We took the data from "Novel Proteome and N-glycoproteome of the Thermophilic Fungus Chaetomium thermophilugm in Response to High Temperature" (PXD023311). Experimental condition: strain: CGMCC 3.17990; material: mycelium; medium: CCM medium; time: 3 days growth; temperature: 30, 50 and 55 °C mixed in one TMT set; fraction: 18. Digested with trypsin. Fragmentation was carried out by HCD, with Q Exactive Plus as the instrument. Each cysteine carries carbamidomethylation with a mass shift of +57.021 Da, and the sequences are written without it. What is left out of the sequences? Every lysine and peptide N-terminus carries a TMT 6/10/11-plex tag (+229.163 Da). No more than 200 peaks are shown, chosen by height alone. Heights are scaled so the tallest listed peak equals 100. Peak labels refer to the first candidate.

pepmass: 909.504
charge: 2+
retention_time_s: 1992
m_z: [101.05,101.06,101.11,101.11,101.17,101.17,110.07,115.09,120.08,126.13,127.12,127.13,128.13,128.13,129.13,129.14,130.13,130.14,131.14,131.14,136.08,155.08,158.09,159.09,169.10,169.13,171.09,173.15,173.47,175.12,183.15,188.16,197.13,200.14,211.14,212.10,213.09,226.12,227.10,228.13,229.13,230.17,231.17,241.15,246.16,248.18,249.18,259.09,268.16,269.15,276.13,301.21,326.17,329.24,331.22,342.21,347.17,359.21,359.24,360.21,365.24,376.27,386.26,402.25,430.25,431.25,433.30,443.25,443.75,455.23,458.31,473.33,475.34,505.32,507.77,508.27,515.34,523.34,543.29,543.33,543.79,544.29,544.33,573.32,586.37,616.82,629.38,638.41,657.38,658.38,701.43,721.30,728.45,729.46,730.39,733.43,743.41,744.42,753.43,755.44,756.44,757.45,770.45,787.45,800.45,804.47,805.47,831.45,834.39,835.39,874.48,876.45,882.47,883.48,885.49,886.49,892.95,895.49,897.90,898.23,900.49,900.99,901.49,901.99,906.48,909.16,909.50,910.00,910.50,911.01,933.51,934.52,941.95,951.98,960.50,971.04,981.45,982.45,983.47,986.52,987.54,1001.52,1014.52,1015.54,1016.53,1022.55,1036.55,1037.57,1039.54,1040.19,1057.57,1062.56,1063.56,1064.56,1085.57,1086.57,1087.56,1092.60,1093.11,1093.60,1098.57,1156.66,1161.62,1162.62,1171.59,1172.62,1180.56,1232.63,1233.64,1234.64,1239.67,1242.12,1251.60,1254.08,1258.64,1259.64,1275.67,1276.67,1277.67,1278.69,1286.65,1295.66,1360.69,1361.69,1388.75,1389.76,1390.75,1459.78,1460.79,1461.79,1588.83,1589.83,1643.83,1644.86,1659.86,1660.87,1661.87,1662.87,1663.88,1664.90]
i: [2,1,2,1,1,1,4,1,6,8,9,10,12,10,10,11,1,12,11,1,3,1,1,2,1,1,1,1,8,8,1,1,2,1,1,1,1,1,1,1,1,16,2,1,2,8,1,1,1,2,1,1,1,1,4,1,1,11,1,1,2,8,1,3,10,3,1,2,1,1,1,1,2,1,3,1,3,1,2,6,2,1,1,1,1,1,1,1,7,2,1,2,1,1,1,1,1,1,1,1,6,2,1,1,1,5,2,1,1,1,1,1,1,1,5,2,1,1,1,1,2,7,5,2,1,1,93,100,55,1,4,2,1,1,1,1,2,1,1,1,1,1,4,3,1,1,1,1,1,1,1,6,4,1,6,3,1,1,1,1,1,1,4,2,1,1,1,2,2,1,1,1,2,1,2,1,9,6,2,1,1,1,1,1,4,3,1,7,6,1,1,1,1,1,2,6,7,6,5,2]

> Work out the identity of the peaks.
175.12 -> y1 +R, 246.16 -> y2 +A, 359.24 -> y3 +I, 458.31 -> y4 +V, 586.37 -> y5 +Q, 733.43 -> y6 +F, 804.47 -> y7 +A, 933.51 -> y8 +E, 1062.56 -> y9 +E, 1161.62 -> y10 +V, 1275.67 -> y11 +N, 1388.75 -> y12 +I, 730.39 -> y13^2+ +A, 359.21 -> b1 +E, 430.25 -> b2 +A, 543.33 -> b3 +I, 657.38 -> b4 +N, 756.44 -> b5 +V, 885.49 -> b6 +E, 1014.52 -> b7 +E, 1085.57 -> b8 +A, 1232.63 -> b9 +F, 1360.69 -> b10 +Q, 158.09 -> y1-17, 229.13 -> y2-17, 342.21 -> y3-17, 1258.64 -> y11-17, 331.22 -> a1, 402.25 -> a2, 515.34 -> a3, 629.38 -> a4, 728.45 -> a5, 1057.57 -> a8, 900.49 -> precursor-18^2+, 900.99 -> precursor-17^2+, 909.50 -> precursor^2+, 200.14 -> internal IN-28, 228.13 -> internal IN, 259.09 -> internal EE, 276.13 -> internal FQ, 347.17 -> internal AFQ, 120.08 -> imm. F, 230.17 -> intact tag, 126.13 -> tag reporter, 127.12 -> tag reporter, 127.13 -> tag reporter, 128.13 -> tag reporter, 128.13 -> tag reporter, 129.13 -> tag reporter, 129.14 -> tag reporter, 130.13 -> tag reporter, 130.14 -> tag reporter, 131.14 -> tag reporter, 131.14 -> tag reporter, 231.17 -> intact tag iso1, 360.21 -> b1 iso1, 431.25 -> b2 iso1, 544.33 -> b3 iso1, 658.38 -> b4 iso1, 729.46 -> a5 iso1, 757.45 -> b5 iso1, 805.47 -> y7 iso1, 886.49 -> b6 iso1, 901.49 -> precursor-17^2+ iso1, 901.99 -> precursor-17^2+ iso2, 910.00 -> precursor^2+ iso1, 910.50 -> precursor^2+ iso2, 934.52 -> y8 iso1, 1015.54 -> b7 iso1, 1063.56 -> y9 iso1, 1064.56 -> y9 iso2, 1086.57 -> b8 iso1, 1162.62 -> y10 iso1, 1233.64 -> b9 iso1, 1234.64 -> b9 iso2, 1259.64 -> y11-17 iso1, 1276.67 -> y11 iso1, 1277.67 -> y11 iso2, 1361.69 -> b10 iso1, 1389.76 -> y12 iso1

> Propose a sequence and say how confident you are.
EAINVEEAFQVIAR
P(correct): 99%